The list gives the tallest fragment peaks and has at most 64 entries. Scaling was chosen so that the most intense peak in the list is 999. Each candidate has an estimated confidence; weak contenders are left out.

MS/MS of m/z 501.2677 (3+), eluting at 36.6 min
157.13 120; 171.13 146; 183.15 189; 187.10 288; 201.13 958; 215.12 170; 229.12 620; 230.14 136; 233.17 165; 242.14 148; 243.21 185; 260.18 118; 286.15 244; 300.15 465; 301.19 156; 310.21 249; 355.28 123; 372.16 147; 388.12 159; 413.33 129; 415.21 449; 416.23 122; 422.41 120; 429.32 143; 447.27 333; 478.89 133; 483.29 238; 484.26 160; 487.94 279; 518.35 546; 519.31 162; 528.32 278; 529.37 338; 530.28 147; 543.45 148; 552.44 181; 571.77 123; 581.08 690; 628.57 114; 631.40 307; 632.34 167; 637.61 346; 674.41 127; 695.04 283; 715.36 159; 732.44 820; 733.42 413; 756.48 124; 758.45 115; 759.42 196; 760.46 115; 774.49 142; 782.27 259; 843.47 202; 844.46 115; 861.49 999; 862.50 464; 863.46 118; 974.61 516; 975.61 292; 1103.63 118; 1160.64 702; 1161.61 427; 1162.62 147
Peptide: IDIGEIETIAHYK - secure, 99%
Mods: none | Calculated mass: 1500.7824 Da | Precursor neutral mass: 1500.781 Da
Marked peaks:
157.13 120 = n/a; 171.13 146 = n/a; 183.15 189 = n/a; 187.10 288 = n/a; 201.13 958 = a2; 215.12 170 = n/a; 229.12 620 = b2; 230.14 136 = n/a; 233.17 165 = n/a; 242.14 148 = n/a; 243.21 185 = n/a; 260.18 118 = n/a; 286.15 244 = n/a; 300.15 465 = n/a; 301.19 156 = n/a; 310.21 249 = y2; 355.28 123 = n/a; 372.16 147 = n/a; 388.12 159 = n/a; 413.33 129 = n/a; 415.21 449 = n/a; 416.23 122 = n/a; 422.41 120 = y7-H2O++; 429.32 143 = n/a; 447.27 333 = y3; 478.89 133 = n/a; 483.29 238 = n/a; 484.26 160 = n/a; 487.94 279 = y8++; 518.35 546 = y4; 519.31 162 = y4 iso1; 528.32 278 = b5; 529.37 338 = n/a; 530.28 147 = n/a; 543.45 148 = y9-H2O++; 552.44 181 = y9++; 571.77 123 = n/a; 581.08 690 = y10++; 628.57 114 = y11-H2O++; 631.40 307 = y5; 632.34 167 = y5 iso1; 637.61 346 = y11++; 674.41 127 = n/a; 695.04 283 = y12++; 715.36 159 = n/a; 732.44 820 = y6; 733.42 413 = y6 iso1; 756.48 124 = n/a; 758.45 115 = n/a; 759.42 196 = n/a; 760.46 115 = n/a; 774.49 142 = n/a; 782.27 259 = n/a; 843.47 202 = y7-H2O or a8; 844.46 115 = n/a; 861.49 999 = y7; 862.50 464 = y7 iso1; 863.46 118 = n/a; 974.61 516 = y8; 975.61 292 = y8 iso1; 1103.63 118 = y9; 1160.64 702 = y10; 1161.61 427 = y10 iso1; 1162.62 147 = n/a

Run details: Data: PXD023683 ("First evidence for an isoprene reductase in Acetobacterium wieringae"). Experimental condition: organism: enrichment culture (Acetobacterium wieringae and Comamonas sp.); material: cells; medium: H2/bicarbonate minimal medium; treatment: isoprene; time: 10 days. Proteins were subjected to digestion with trypsin. Acquisition details: instrument Orbitrap Fusion Lumos, fragmentation HCD. The fragment scans are low resolution (about ±0.5 m/z).